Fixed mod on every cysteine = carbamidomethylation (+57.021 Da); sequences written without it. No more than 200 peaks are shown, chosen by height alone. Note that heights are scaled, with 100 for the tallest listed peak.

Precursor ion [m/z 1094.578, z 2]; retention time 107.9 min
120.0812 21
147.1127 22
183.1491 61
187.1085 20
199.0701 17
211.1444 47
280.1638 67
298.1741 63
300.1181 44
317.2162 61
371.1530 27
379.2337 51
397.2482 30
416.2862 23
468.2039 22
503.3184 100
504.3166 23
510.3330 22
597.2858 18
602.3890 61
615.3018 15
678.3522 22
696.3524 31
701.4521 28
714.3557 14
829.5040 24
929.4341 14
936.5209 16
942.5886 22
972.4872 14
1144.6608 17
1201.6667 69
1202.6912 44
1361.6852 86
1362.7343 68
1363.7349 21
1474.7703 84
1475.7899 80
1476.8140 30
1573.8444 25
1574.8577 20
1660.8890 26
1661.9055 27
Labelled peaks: y1 (147.1127) | y3 (317.2162) | y4 (416.2862) | y5 (503.3184) | y6 (602.3890) | y7 (701.4521) | y8 (829.5040) | y9 (942.5886) | y11 (1144.6608) | y12 (1201.6667) | y13 (1361.6852) | y14 (1474.7703) | y15 (1573.8444) | y16 (1660.8890) | b6 (615.3018) | b7 (714.3557) | b2-18 (199.0701) | b3-18 (300.1181) | b6-18 (597.2858) | b7-18 (696.3524) | int(PL-28) (183.1491) | int(SV) (187.1085) | int(PL) (211.1444) | int(PLS-18) (280.1638) | int(PLS) (298.1741) | y15 iso1 (1574.8577) | y16 iso1 (1661.9055)
Proposed peptide: DTTPLSVLCGSDIQVVSVGIK [99%]
Chemical formula: C94H162N24O33S
Theoretical neutral mass: 2187.1457 Da
Intensity explained: 68%
Bond coverage: 14 of 20
Stretches of unproven order: D1-L5, S11-D12, G19-I20

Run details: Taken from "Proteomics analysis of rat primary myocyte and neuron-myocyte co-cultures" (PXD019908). The analysed material came from Rattus norvegicus. Digestion enzyme: trypsin. Acquisition was done on Q Exactive.